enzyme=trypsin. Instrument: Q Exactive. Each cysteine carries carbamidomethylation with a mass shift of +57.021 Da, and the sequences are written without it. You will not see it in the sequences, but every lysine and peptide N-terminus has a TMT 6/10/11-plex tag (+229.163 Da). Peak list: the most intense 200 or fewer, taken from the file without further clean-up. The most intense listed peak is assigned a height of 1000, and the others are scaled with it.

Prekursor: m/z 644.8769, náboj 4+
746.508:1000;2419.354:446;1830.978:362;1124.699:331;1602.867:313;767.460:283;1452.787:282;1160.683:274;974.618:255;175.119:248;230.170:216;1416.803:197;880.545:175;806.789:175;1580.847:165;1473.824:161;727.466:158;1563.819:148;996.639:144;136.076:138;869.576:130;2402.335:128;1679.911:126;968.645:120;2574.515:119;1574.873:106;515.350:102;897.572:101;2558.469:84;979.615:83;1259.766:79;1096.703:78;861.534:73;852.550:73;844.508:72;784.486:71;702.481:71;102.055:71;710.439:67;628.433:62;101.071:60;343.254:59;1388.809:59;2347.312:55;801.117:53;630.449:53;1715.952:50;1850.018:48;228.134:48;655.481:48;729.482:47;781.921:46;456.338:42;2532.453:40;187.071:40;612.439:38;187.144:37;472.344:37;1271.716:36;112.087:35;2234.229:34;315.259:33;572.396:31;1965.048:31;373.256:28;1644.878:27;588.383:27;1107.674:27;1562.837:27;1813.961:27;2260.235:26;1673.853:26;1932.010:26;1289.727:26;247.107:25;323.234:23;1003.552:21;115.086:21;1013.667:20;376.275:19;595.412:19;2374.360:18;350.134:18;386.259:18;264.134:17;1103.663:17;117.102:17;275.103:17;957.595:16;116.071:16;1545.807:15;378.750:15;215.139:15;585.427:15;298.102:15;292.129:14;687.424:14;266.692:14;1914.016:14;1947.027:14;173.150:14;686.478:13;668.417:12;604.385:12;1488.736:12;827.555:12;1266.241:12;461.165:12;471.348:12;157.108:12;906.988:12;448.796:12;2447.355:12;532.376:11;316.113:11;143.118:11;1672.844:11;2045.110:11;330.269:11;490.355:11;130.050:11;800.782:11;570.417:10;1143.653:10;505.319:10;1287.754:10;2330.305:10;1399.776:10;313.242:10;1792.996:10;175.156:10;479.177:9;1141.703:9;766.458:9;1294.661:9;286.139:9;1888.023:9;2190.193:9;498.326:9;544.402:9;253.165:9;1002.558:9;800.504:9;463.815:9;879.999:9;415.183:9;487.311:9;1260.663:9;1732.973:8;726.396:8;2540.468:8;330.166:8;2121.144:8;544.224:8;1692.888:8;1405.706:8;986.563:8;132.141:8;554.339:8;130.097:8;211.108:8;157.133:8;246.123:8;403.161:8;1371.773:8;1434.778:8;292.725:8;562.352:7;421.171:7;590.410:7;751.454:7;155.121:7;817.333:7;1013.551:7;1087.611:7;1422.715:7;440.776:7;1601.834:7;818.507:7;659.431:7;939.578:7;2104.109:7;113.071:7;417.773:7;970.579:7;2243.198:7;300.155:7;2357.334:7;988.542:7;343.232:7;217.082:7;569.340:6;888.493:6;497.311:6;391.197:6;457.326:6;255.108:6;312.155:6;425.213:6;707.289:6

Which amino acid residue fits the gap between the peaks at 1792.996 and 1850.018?
For a gap of 57.022, the match is glycine (G), with residue mass 57.021.

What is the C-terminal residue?
The residue is arginine (R).

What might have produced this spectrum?
IIRDGIVQYEGELDTLKR
Conf.: 0.99

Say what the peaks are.
175.119 y1 | 532.376 y2 | 266.692 y2 2+ | 323.234 y3 2+ | 746.508 y4 | 861.534 y5 | 974.618 y6 | 1103.663 y7 | 1160.683 y8 | 1289.727 y9 | 1452.787 y10 | 1580.847 y11 | 1679.911 y12 | 1792.996 y13 | 1850.018 y14 | 1965.048 y15 | 2121.144 y16 | 2234.229 y17 | 343.254 b1 | 456.338 b2 | 612.439 b3 | 727.466 b4 | 784.486 b5 | 897.572 b6 | 996.639 b7 | 1124.699 b8 | 1287.754 b9 | 1416.803 b10 | 1473.824 b11 | 1602.867 b12 | 1715.952 b13 | 1830.978 b14 | 1932.010 b15 | 2045.110 b16 | 157.108 y1-H2O | 515.350 y2-NH3 | 628.433 y3-NH3 | 729.482 y4-NH3 | 844.508 y5-NH3 | 957.595 y6-NH3 | 1143.653 y8-NH3 | 1271.716 y9-H2O | 1434.778 y10-H2O | 1562.837 y11-H2O | 1563.819 y11-NH3 | 781.921 y11-H2O 2+ | 888.493 y13-NH3 2+ | 1947.027 y15-H2O | 2104.109 y16-NH3 | 595.412 b3-NH3 | 710.439 b4-NH3 | 767.460 b5-NH3 | 880.545 b6-NH3 | 440.776 b6-NH3 2+ | 979.615 b7-NH3 | 1107.674 b8-NH3 | 554.339 b8-NH3 2+ | 1399.776 b10-NH3 | 1813.961 b14-NH3 | 906.988 b14-H2O 2+ | 1914.016 b15-H2O | 315.259 a1 | 869.576 a6 | 968.645 a7 | 1096.703 a8 | 1259.766 a9 | 1388.809 a10 | 1574.873 a12 | 187.071 internal-EG | 187.144 internal-TL-CO | 215.139 internal-TL | 217.082 internal-DT | 228.134 internal-VQ | 264.134 internal-QY-CO | 286.139 internal-DGI | 292.129 internal-QY | 298.102 internal-EGE-H2O | 300.155 internal-GEL | 312.155 internal-LDT-H2O | 316.113 internal-EGE | 330.166 internal-LDT | 350.134 internal-YEG | 391.197 internal-VQY | 403.161 internal-QYE-H2O | 415.183 internal-GELD | 421.171 internal-QYE | 471.348 internal-LK | 479.177 internal-YEGE | 572.396 internal-TLK | 687.424 internal-DTLK | 101.071 imm(Q) | 102.055 imm(E) | 112.087 imm(R-NH3) | 136.076 imm(Y) | 230.170 intact tag

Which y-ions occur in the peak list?
y1, y2, y3, y4, y5, y6, y7, y8, y9, y10, y11, y12, y13, y14, y15, y16 and y17.

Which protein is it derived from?
Translation initiation factor IF-2 (infB, P65133), residues 648 to 665.